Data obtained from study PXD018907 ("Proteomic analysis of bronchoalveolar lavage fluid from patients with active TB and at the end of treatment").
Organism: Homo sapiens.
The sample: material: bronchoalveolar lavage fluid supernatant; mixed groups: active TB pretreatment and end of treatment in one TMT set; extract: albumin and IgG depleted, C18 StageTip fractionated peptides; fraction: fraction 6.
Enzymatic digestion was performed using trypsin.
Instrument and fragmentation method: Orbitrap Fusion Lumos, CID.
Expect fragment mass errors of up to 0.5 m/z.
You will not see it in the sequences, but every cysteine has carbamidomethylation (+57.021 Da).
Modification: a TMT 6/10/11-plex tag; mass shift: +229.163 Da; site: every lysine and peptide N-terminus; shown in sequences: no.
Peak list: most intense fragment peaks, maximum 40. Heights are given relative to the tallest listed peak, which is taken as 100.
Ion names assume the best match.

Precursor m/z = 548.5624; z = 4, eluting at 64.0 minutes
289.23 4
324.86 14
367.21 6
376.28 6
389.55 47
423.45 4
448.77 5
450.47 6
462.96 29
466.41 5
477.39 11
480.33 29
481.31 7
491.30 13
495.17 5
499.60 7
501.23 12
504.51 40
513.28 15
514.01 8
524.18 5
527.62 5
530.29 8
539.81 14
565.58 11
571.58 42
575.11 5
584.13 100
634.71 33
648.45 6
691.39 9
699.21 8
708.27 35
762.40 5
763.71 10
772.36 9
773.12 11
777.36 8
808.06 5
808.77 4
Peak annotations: 376.28: y1, 491.30: y2, 691.39: y4, 762.40: y5, 450.47: y6(2+), 584.13: y9(2+), 634.71: y10(2+), 708.27: y11(2+), 772.36: y12(2+), 808.06: y13(2+), 571.58: y14(3+), 367.21: b1, 480.33: b2, 289.23: b3(2+), 648.45: b4, 324.86: b4(2+), 777.36: b5, 462.96: b6(2+), 513.28: b7(2+), 477.39: b11(3+), 501.23: b12(3+), 389.55: b5(2+) or y9(3+), 481.31: b2 M+1
Leading candidate: HLPAEFTPAVHASLDK
Probability: 99%
Mods: only the fixed ones
Molecular formula: C95[13C]8H161N23[15N]2O27
Calculated monoisotopic mass: 2190.2203 Da
Explained intensity: 75%
Cleavages seen: 12 of 15
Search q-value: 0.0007
Protein's organism: Homo sapiens
Precursor neutral mass: 2190.220 Da
Stretches of unproven order: P8-V10, S13-L14